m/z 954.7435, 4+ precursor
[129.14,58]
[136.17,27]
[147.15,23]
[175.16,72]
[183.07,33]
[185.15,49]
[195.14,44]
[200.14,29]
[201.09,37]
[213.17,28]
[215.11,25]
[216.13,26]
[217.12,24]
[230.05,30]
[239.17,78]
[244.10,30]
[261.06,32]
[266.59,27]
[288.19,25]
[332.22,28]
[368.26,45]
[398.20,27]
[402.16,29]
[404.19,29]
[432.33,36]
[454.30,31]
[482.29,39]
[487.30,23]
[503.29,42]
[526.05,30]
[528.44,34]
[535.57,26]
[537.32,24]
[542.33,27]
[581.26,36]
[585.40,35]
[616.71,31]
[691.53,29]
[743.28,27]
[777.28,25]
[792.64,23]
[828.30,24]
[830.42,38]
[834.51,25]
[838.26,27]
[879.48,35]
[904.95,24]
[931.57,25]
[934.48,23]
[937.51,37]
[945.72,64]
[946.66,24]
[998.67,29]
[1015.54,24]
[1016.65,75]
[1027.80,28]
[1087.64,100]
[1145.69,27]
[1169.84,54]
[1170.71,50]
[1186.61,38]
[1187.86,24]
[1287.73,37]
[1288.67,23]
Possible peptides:
- THENVIGSHQDGDRIVLELDDGKTVAADTLLVATGR [0.99]
Modified residues: none
Formula: C161H267N49O58
Theoretical neutral mass: 3814.9450 Da
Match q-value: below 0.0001
Taxon: Mycolicibacterium smegmatis
Residues whose order the peaks leave open: T1-H2, I6-K23, D28-L31, A33-G35
Peak identities: y1 = 175.16, y4 = 404.19, y5 = 503.29, y9 = 945.72, y10 = 1016.65, y11 = 1087.64, y12 = 1186.61, y13 = 1287.73, b2 = 239.17, b3 = 368.26, b4 = 482.29, b5 = 581.26, b26 3+ = 934.48, y2-NH3 = 215.11, y10-H2O = 998.67, y8 or b15 2+ = 830.42, y9 13C = 946.66, y13 13C = 1288.67

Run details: organism=Mycolicibacterium smegmatis. The enzyme used for digestion was trypsin. These spectra were measured on Orbitrap Fusion. Fragment tolerance: 0.5 m/z.